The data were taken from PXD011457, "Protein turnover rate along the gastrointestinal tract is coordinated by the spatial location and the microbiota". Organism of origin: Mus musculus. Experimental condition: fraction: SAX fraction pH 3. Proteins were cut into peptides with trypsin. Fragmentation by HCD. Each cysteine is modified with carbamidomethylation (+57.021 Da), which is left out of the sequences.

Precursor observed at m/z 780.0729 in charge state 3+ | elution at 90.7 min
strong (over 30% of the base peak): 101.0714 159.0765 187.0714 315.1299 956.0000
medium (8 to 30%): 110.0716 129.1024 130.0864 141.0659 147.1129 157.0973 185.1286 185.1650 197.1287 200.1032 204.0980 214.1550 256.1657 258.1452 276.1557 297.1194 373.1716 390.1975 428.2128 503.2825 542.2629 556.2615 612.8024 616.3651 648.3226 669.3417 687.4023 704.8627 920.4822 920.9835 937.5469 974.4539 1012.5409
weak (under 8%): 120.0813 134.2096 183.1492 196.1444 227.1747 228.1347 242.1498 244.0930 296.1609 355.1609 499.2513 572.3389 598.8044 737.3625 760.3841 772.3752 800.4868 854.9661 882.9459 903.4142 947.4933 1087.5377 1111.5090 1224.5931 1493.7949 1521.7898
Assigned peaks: 101.07 (immonium Q) | 110.07 (immonium H) | 129.10 (y1-H2O) | 130.09 (y1-NH3) | 147.11 (y1) | 159.08 (a2) | 185.13 (int IA) | 187.07 (b2) | 200.10 (int AQ) | 214.16 (int QI-CO) | 227.17 (int LL) | 228.13 (int LN) | 242.15 (int QI) | 244.09 (int NE) | 258.15 (y2-H2O) | 276.16 (y2) | 297.12 (b3-H2O) | 315.13 (b3) | 373.17 (y3-NH3) | 390.20 (y3) | 428.21 (b4) | 499.25 (b5) | 503.28 (y4) | 616.37 (y5) | 687.40 (y6) | 800.49 (y7) | 854.97 (y14²⁺) | 920.48 (y15²⁺) | 920.98 (y15²⁺ isotope) | 937.55 (y8) | 947.49 (y16-NH3²⁺) | 956.00 (y16²⁺) | 1012.54 (y17²⁺) | 1087.54 (b19-H2O²⁺)
Candidate: DAQIAMMQQRIDHLALLNEK 99%
Cleavages seen: 13 of 19 | Protein's organism: Mus musculus | Order taken from the database: D1-A2, M7-D12